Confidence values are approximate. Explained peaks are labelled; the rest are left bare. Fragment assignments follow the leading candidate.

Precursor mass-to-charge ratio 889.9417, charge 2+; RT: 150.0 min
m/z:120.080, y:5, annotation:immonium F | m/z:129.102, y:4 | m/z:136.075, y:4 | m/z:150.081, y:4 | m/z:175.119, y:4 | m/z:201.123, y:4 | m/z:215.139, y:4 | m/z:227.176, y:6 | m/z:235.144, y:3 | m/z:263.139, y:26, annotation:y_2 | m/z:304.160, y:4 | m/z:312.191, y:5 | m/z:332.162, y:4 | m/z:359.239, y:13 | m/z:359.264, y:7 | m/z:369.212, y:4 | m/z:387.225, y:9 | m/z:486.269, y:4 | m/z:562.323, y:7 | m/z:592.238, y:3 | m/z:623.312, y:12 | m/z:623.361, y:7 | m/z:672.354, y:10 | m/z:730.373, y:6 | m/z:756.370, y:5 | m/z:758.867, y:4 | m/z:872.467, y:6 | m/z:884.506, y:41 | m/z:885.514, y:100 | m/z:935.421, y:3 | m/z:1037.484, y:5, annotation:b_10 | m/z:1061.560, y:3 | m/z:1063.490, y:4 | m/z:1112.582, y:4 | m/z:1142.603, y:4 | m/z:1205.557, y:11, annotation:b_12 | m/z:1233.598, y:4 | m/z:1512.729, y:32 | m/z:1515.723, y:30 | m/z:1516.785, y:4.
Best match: TPGTPLPEDEPAPLTPF (0.55); else something unlisted (0.45)

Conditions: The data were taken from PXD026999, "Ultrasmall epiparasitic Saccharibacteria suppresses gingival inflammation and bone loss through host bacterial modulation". Sample: Schaalia odontolytica. Conditions of this sample: material: cell wall; medium: brain heart infusion (BHI) broth; time: 24 h growth; extract: mutanolysin-released cell wall proteins. The digest was prepared with trypsin. Source instrument: Orbitrap Fusion.